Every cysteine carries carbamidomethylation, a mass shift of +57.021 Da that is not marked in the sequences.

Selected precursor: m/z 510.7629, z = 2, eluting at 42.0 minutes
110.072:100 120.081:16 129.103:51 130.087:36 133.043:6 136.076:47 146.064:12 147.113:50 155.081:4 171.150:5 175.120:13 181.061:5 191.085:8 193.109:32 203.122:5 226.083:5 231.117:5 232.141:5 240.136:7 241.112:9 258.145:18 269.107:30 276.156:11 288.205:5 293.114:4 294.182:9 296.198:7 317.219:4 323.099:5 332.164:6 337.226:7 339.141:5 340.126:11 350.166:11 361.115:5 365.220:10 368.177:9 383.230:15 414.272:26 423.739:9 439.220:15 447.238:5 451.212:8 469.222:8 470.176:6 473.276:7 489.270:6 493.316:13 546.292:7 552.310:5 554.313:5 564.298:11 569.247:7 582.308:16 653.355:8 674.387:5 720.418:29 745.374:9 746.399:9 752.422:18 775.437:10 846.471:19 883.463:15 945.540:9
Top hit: HMVTLYEK 99%
Modified residues: none
Calculated monoisotopic mass: 1019.5110 Da
Intensity explained: 58%
Cleavages seen: 7 of 7
Protein match: Signal recognition particle receptor alpha subunit (778512, Q0N2R5)
Species: Bombyx mori
Matched peaks: imm(H) (110.072) | y1-H2O (129.103) | y1 (147.113) | imm(Y) (136.076) | y1-NH3 (130.087) | b2 (269.107) | y6 (752.422) | y2-H2O (258.145) | b5 (582.308) | y3 (439.220) | y7 (883.463) | y2 (276.156) | b5-H2O (564.298) | b3-H2O (350.166) | b6 (745.374) | a2 (241.112) | b3 (368.177) | y5 (653.355) | b4-H2O (451.212) | b4 (469.222) | internal MVT (332.164) | internal MV-CO (203.122) | a5 (554.313) | y4 (552.310) | internal MV (231.117) | internal YE (293.114)

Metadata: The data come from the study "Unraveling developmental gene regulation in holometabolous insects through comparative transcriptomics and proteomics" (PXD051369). Organism(s): Bombyx mori. Recorded for this sample: material: whole animal; time: pupa, day 3 post-pupation; stage: pupa. Protein cleavage by trypsin. Acquired on Orbitrap Exploris 480 with HCD.